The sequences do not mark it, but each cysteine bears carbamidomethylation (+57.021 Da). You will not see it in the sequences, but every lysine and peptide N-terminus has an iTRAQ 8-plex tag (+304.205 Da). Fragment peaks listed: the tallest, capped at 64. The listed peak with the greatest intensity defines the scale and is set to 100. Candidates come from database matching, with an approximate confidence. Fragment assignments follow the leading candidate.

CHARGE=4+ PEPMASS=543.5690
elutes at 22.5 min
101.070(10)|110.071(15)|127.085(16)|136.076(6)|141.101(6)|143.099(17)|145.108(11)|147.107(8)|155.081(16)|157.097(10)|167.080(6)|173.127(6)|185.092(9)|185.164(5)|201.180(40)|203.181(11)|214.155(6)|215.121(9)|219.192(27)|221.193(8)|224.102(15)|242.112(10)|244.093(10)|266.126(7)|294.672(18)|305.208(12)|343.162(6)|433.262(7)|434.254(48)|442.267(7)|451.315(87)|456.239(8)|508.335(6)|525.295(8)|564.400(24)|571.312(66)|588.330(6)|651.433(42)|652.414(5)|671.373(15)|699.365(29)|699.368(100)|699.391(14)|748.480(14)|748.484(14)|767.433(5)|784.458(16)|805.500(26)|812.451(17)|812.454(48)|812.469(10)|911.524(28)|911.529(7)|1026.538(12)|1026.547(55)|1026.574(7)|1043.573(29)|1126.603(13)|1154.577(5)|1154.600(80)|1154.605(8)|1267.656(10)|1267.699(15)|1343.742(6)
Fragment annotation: 451.315 -> y1 +K; 564.400 -> y2 +L; 651.433 -> y3 +S; 748.484 -> y4 +P; 805.500 -> y5 +G; 434.254 -> b1 +E; 571.312 -> b2 +H; 699.368 -> b3 +Q; 812.454 -> b4 +I; 911.524 -> b5 +V; 1026.547 -> b6 +D; 1154.605 -> b7 +Q; 1267.699 -> b8 +L; 671.373 -> a3; 784.458 -> a4; 127.085 -> internal-GP-28; 155.081 -> internal-GP; 157.097 -> internal-VG; 167.080 -> internal-PS-18; 185.092 -> internal-PS; 224.102 -> internal-GPS-18; 242.112 -> internal-GPS; 244.093 -> internal-DQ; 266.126 -> internal-HQ; 343.162 -> internal-VDQ; 101.070 -> Imm-Q; 110.071 -> Imm-H
Match: EHQIVDQLVGPSLK
Est. probability: 0.99
Mods: only the fixed ones | Formula: C83[13C]14H163N25[15N]2O28 | Precursor mass error: -4.7 ppm | Intensity explained: 59% | Bond coverage: 13 of 13 | Measured neutral mass: 2170.247 Da

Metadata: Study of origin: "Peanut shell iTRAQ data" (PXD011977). Sample origin: Arachis hypogaea. Sample details: run type: fraction series; material: shell; extract: high-pH reversed-phase peptide fraction; itraq channels: mixed treatment conditions. The proteins had been digested by trypsin. Mass spectrometer used: TripleTOF 5600.